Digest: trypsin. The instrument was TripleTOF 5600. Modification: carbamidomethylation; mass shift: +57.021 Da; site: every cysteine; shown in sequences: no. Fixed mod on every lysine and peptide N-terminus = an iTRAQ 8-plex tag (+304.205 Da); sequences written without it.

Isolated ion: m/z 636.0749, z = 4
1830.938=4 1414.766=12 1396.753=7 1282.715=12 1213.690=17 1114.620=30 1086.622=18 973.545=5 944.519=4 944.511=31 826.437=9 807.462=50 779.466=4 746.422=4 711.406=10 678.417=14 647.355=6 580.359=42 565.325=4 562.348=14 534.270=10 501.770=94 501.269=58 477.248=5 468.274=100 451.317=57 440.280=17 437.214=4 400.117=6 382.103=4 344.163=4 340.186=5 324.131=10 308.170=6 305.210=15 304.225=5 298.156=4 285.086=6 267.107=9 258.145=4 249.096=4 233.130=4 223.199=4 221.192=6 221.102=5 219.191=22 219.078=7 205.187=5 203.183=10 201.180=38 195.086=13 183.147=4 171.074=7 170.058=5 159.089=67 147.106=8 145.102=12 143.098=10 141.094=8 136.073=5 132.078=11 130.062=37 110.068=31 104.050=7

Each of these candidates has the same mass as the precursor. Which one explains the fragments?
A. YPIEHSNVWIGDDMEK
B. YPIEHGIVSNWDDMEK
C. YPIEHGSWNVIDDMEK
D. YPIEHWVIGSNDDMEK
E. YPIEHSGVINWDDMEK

Option: B; peptide: YPIEHGIVSNWDDMEK. How many b and y ions does each candidate match? 9 for A, 13 for B, 10 for C, 9 for D and 10 for E.

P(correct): 0.99
Fragment matches: immonium H = 110.07; immonium W = 159.09; internal HG = 195.09; internal EH = 267.11; intact tag = 305.21; internal HGI = 308.17; internal EHG = 324.13; internal PIE = 340.19; internal IEHG = 437.21; a1 = 440.28; y1 = 451.32; b1 = 468.27; internal PIEH = 477.25; b6++ = 501.27; internal PIEHG = 534.27; y2-H2O = 562.35; b2 = 565.33; y2 = 580.36; internal PIEHGI = 647.36; b3 = 678.42; y3 = 711.41; b4 = 807.46; y4 = 826.44; b5 = 944.51; a7 = 1086.62; b7 = 1114.62; b8 = 1213.69; b9-H2O = 1282.72; b10-H2O = 1396.75; b10 = 1414.77